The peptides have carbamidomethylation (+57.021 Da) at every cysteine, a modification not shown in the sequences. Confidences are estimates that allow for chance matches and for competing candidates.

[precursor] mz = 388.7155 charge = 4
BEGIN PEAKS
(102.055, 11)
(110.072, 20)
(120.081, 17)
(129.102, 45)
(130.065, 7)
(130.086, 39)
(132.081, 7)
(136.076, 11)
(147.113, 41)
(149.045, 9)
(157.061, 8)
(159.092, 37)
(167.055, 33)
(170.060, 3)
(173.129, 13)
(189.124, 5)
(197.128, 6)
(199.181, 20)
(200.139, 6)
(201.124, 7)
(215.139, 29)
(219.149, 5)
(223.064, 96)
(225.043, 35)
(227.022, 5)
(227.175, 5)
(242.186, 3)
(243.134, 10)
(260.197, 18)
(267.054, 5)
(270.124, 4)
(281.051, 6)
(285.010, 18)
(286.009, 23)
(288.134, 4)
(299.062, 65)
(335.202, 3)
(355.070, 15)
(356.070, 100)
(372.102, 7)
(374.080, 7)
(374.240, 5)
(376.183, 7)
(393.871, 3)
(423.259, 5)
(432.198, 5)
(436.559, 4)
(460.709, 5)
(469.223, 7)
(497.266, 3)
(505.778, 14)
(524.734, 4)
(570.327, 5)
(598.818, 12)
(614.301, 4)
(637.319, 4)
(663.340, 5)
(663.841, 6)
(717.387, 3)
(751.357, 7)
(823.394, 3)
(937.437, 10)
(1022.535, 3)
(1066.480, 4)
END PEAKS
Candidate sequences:
1) LLEWHRANSANLK, almost certain
Molecular formula: C69H110N22O19; Theoretical neutral mass: 1550.8318 Da; Precursor mass error: +0.7 ppm; Bonds covered: 7 of 12; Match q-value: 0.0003; Residues the ladder does not order: H5-R6, A7-A10
Peak annotations:
102.055: imm E
110.072: imm H
129.102: y1-H2O+
130.086: y1-NH3+
147.113: y1+
159.092: imm W
199.181: a2+
227.175: b2+
242.186: y2-H2O+
260.197: y2+
374.240: y3+
497.266: y9-NH3++
505.778: y9++
598.818: y10++
663.340: y11++
663.841: y11++ isotope
717.387: y7+

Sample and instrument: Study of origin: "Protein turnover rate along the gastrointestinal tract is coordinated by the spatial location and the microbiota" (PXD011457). The biological source of the sample is Mus musculus. Sample conditions: fraction: SAX fraction pH 3. Protein digestion was performed with trypsin. Note that fragmentation was by HCD.